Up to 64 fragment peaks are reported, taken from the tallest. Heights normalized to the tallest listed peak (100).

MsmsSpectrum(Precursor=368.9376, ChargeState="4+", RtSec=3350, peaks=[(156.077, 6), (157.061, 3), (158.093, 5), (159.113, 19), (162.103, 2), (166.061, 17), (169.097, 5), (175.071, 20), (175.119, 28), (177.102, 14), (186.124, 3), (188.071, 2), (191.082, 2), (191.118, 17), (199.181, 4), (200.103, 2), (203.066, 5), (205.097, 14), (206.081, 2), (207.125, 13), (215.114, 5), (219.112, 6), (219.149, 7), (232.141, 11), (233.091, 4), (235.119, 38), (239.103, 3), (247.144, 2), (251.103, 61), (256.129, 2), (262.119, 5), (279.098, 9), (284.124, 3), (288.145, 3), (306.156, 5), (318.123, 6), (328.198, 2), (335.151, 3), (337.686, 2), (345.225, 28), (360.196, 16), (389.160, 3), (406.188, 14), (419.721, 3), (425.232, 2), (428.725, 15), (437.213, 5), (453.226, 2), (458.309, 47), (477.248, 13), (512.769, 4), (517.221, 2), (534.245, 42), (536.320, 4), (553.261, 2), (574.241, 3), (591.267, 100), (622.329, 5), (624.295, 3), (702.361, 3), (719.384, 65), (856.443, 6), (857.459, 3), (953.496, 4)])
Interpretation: DSVFAPHPK[Carbamidomethyl]FDR (fairly high)
Calculated mass: 1471.7208 Da; Error: +0.3 ppm; Share of listed intensity explained: 28%; Bonds covered: 8 of 11; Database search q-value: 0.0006; Neutral mass: 1471.721 Da
Explained peaks: 158.093 y1-NH3, 175.071 a2, 175.119 y1, 203.066 b2, 219.112 y3 2+, 284.124 b3-H2O, 306.156 int APH, 360.196 y5 2+, 419.721 y6-H2O 2+, 428.725 y6 2+, 437.213 y3, 453.226 int FAPH, 477.248 y7 2+, 512.769 y8 2+, 622.329 y4, 702.361 y5-NH3, 719.384 y5, 856.443 y6, 953.496 y7

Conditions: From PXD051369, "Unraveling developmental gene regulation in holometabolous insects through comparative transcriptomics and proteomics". Sample source (organism): Bombyx mori. Experimental condition: material: whole animal; time: egg, freshly laid (white); stage: egg. Cleaved with trypsin. The instrument was Orbitrap Exploris 480, and the fragmentation method was HCD.